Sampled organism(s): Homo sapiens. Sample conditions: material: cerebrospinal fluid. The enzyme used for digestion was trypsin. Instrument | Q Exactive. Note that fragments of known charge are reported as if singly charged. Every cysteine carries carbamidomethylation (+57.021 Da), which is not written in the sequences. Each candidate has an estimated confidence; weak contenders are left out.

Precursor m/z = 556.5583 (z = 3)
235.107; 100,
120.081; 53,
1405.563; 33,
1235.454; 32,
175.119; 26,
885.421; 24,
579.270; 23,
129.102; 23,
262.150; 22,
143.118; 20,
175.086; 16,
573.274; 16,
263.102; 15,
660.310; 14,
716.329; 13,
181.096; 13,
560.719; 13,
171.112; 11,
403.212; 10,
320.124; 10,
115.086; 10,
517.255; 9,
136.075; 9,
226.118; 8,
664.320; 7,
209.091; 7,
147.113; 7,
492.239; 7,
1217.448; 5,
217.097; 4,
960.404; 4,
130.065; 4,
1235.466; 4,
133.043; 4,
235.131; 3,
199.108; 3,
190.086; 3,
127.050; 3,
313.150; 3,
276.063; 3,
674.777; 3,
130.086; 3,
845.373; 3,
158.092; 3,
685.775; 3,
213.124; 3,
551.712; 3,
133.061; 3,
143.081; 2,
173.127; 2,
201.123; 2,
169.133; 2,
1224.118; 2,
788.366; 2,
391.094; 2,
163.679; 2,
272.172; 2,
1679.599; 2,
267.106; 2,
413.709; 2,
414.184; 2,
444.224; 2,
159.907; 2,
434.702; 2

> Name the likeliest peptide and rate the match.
{"DFGLDCDEHSTESR": "very strong, 99%"}

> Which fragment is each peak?
120.081 = Imm-F, 133.043 = Imm-C(cam), 143.118 = GL-CO internal, 158.092 = y1-NH3, 171.112 = GL internal, 175.119 = y1, 235.107 = a2, 262.150 = y2, 263.102 = b2, 267.106 = EH internal, 276.063 = DC internal, 320.124 = b3, 414.184 = y7-H2O++, 492.239 = y4, 551.712 = y9-H2O++, 560.719 = y9++, 579.270 = y5, 674.777 = y11++, 716.329 = y6, 845.373 = y7, 960.404 = y8, 1217.448 = y10-H2O, 1235.454 = y10, 1405.563 = y12

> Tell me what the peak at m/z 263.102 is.
m/z 263.102: b2, the first 2 residues (DF), charge 1+.

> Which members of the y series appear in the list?
y1, y2, y4, y5, y6, y7, y8, y9, y10, y11 and y12.

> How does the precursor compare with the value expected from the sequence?
Expected m/z 556.5583; deviation +0.1 ppm.

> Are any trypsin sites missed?
No site was missed.